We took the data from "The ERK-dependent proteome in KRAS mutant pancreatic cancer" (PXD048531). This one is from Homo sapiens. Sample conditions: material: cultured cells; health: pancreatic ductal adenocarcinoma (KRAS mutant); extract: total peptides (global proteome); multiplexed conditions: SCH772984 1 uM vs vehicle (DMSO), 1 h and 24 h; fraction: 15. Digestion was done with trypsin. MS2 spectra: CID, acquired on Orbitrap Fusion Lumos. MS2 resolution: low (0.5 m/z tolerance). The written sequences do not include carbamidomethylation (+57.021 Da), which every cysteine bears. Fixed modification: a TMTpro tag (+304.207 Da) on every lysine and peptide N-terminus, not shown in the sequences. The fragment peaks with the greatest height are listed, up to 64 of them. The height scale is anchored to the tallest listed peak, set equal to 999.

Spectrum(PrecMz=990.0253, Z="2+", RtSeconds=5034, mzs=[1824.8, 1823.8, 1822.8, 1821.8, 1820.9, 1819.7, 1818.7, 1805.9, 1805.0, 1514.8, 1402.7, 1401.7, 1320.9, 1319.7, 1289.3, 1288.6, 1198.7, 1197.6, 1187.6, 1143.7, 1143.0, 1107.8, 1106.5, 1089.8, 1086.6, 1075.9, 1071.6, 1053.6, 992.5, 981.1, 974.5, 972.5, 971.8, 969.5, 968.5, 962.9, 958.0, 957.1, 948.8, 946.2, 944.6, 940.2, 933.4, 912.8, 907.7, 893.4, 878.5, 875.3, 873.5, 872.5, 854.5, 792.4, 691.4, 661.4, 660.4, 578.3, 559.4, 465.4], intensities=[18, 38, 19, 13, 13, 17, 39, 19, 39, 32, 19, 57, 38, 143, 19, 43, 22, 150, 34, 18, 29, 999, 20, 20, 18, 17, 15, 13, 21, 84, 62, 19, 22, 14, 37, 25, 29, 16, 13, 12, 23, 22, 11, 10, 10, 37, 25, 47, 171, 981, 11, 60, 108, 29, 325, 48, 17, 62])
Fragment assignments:
660.4  y6
872.5  y8
1187.6  y11
1288.6  y12
1401.7  y13
1514.8  y14
465.4  b1
578.3  b2
691.4  b3
792.4  b4
893.4  b5
992.5  b6
1107.8  b7
1319.7  b9
1805.0  b14
854.5  y8-H2O
974.5  b6-H2O
981.1  precursor-H2O++
661.4  y6 isotope
873.5  y8 isotope
1320.9  b9 isotope
1805.9  b14 isotope
Peptide call: CILTTVDPDTGVIDR
Assignment confidence: confident
Mods: only the fixed ones | Elemental formula: C78[13C]7H144N20[15N]2O29S | Calculated mass: 1978.0366 Da | Mass error: -0.3 ppm | Backbone bonds with an ion: 9 of 14 | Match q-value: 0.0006 | Source protein: Mitochondrial amidoxime reducing component 2 (MTARC2, Q969Z3) | Neutral mass: 1978.036 Da | Stretches of unproven order: P8-D9, T10-D14